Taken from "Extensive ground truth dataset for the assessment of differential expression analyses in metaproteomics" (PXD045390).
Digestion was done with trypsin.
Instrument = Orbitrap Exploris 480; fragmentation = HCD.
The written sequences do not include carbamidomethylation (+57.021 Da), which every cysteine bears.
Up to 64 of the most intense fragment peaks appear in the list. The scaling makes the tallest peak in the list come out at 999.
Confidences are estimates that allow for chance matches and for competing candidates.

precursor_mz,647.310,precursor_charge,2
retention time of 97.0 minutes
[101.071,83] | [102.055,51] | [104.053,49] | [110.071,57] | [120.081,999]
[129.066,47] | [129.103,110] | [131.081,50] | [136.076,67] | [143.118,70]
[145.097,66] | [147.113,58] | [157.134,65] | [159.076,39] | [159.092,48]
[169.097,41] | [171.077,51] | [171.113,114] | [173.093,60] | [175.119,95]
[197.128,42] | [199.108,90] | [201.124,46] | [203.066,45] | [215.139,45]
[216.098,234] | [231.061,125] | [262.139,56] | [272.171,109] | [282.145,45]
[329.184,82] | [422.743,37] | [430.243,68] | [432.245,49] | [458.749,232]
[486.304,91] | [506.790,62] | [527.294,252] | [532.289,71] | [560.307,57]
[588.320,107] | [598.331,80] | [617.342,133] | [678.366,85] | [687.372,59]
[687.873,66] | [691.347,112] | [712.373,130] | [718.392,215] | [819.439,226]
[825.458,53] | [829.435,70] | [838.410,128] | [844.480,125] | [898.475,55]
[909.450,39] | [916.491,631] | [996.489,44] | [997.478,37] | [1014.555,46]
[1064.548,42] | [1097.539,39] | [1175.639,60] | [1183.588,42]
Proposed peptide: DDFPTTMTLPR (near certain)
Modified residues: none; Calculated monoisotopic mass: 1292.6071 Da; Matched intensity: 50%; Bonds covered: 8 of 10; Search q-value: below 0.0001; Neutral mass: 1292.605 Da; Residues the ladder does not order: T8-L9
What each peak is: {"120.081": "immonium F", "916.491": "y(8)", "458.749": "y(8)²⁺", "819.439": "y(7)", "718.392": "y(6)", "617.342": "y(5)", "231.061": "b(2)", "171.113": "internal PT-CO", "272.171": "y(2)", "175.119": "y(1)", "486.304": "y(4)", "199.108": "internal PT", "532.289": "y(9)²⁺", "898.475": "y(8)-H2O", "104.053": "immonium M", "215.139": "internal TL", "203.066": "a(2)", "197.128": "internal TL-H2O"}
Likely co-fragmented peptide: TAIARPPHPAYPTITSAFMQAVDK, 4+, precursor 646.59. Ions: y(1) 147.113, b(2) 173.093, y(2) 262.139, y(4) 432.245, y(5) 560.307, y(6) 691.347, y(7) 838.410, b(8) 844.480, y(8) 909.450, b(11) 1175.639